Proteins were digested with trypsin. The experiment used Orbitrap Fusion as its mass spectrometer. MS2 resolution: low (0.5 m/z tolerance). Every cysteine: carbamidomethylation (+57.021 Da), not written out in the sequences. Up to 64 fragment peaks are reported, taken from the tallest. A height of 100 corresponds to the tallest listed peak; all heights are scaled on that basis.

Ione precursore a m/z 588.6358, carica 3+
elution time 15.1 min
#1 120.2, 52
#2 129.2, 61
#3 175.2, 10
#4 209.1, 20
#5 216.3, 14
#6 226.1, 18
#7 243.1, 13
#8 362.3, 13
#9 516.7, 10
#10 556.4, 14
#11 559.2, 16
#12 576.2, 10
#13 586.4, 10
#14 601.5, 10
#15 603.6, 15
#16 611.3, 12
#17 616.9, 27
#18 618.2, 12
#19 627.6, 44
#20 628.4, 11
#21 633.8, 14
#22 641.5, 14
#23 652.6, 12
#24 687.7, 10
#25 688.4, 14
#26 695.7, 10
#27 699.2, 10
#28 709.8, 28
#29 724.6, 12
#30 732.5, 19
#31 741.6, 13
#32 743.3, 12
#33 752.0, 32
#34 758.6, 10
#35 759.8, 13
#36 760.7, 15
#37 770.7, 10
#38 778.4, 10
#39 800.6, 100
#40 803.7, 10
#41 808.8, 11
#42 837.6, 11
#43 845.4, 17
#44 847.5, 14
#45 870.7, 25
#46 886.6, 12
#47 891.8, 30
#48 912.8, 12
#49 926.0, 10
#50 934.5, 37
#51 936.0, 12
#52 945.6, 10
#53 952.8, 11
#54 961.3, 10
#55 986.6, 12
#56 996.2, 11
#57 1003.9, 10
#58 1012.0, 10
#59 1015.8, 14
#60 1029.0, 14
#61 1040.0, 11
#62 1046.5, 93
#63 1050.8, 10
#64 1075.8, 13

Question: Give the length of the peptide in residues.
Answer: A total of 15 residues.

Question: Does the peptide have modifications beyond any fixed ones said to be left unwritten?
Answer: No modification to report.

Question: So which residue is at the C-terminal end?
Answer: K = lysine.

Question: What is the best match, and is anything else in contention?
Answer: FNKGELNNDEQLSKK, high

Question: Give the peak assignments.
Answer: imm(F) at 120.2; y1-H2O at 129.2; y3 at 362.3; b9²⁺ at 516.7; b5 at 576.2; y5 at 603.6; y6 at 732.5; y13²⁺ at 752.0; y7 at 847.5; y9 at 1075.8

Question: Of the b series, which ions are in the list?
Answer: b5 and b9.

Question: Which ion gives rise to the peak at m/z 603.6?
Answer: The signal at m/z 603.6 is annotated y5: the last 5 residues (QLSKK), charge 1+.

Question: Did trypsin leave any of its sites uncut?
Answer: 2, namely after K3 and K14.

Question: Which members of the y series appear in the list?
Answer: y3, y5, y6, y7, y9 and y13.